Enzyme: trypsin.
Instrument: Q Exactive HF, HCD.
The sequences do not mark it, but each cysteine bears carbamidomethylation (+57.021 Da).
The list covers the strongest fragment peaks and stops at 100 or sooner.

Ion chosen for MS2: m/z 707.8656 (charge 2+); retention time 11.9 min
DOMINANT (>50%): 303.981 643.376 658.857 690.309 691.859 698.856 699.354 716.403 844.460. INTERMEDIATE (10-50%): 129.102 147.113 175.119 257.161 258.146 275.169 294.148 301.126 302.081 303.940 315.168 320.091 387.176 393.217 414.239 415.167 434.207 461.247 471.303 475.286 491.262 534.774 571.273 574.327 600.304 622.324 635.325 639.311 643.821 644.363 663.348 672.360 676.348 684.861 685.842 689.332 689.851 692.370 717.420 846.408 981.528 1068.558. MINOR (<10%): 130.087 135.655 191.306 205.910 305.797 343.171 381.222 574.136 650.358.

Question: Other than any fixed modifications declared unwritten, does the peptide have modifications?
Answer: No.

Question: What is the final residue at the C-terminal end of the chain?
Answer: Arginine, symbol R.

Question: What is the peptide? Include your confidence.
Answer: KSMSHQAAIASQR, probability 99%

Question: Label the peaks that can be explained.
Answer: 175.119 is y_1, 434.207 is b_4, 461.247 is y_4, 491.262 is y_9^2+, 534.774 is y_10^2+, 571.273 is b_5, 574.327 is y_5, 600.304 is y_11^2+, 643.821 is y_12^2+, 698.856 is precursor-H2O^2+, 699.354 is precursor-NH3^2+, 716.403 is y_7, 844.460 is y_8, 981.528 is y_9, 1068.558 is y_10

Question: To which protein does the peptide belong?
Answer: Vacuolar protein sorting-associated protein 26B (VPS26B, Q4G0F5), residues 301 to 313.